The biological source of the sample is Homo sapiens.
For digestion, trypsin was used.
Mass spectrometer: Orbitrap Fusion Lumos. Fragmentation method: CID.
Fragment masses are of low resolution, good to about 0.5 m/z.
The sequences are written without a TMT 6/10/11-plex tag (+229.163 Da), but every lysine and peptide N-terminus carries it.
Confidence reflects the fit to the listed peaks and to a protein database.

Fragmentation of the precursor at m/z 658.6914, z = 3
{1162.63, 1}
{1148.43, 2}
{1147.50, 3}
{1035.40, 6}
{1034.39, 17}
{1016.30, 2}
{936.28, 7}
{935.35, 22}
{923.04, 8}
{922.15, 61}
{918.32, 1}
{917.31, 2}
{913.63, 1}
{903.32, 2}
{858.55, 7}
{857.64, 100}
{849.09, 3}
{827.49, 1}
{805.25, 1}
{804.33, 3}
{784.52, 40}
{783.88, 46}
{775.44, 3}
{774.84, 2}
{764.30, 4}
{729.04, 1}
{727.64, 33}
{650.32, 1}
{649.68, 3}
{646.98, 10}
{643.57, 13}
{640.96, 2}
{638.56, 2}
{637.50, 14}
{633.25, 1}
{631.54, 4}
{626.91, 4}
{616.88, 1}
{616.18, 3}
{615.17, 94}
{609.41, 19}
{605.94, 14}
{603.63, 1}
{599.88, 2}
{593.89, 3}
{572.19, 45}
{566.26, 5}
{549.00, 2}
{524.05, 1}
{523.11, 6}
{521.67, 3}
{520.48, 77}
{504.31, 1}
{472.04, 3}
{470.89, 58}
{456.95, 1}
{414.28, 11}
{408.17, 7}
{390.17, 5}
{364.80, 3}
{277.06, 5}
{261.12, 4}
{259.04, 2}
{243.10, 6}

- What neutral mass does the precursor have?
  1973.052 Da, the result of (m/z minus 1.00728) times 3.

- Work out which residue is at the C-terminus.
  L/I = leucine or isoleucine.

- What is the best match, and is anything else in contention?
  RVNEVIVGNDQLM(ox)EI
P(correct): 99%
Other contenders: none

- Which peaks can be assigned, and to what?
  261.12 = y2+; 364.80 = b4++; 390.17 = y3-H2O+; 408.17 = y3+; 414.28 = b5++; 470.89 = b6++; 520.48 = b7++; 549.00 = b8++; 605.94 = b9++; 727.64 = b11++; 764.30 = y6+; 783.88 = b12++; 857.64 = b13++; 922.15 = b14++; 935.35 = y8+; 936.28 = y8+ isotope; 1034.39 = y9+; 1035.40 = y9+ isotope; 1147.50 = y10+; 1148.43 = y10+ isotope

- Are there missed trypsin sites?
  1 found, after R1.

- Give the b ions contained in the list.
  b4, b5, b6, b7, b8, b9, b11, b12, b13 and b14.

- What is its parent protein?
  Translation initiation factor eIF2B subunit gamma (EIF2B3, Q9NR50), residues 438 to 452.

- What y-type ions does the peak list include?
  y2, y3, y6, y8, y9 and y10.